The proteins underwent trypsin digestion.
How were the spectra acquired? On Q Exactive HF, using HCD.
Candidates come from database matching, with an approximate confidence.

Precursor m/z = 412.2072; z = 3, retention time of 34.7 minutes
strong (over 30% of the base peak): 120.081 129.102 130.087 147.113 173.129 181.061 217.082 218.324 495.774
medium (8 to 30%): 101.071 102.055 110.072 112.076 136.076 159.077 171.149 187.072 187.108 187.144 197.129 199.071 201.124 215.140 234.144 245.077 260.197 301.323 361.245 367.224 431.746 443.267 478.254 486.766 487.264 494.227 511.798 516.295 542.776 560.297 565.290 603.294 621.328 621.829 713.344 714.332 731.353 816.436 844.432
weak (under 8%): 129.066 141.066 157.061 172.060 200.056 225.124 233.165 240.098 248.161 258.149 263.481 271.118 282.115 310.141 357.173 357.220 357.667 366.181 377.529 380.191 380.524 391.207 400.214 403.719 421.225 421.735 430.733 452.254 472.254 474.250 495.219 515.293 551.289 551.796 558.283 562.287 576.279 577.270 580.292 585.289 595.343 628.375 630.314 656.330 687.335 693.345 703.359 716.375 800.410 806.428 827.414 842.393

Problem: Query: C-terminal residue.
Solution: Lysine, symbol K.

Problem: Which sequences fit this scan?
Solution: DEQERCITIK (0.99)

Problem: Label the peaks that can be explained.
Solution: y1 = 147.113; y2 = 260.197; y3 = 361.245; y6++ = 367.224; y7++ = 431.746; y8++ = 495.774; y9++ = 560.297; b2 = 245.077; y1-H2O = 129.102; y1-NH3 = 130.087; y8-H2O++ = 486.766; y8-NH3++ = 487.264; y9-H2O++ = 551.289; a2 = 217.082; internal-RCIT = 474.250; Imm-Q = 101.071; Imm-E = 102.055

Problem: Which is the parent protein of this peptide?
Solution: Elongation factor 2 (Eef2, P58252), residues 62 to 71.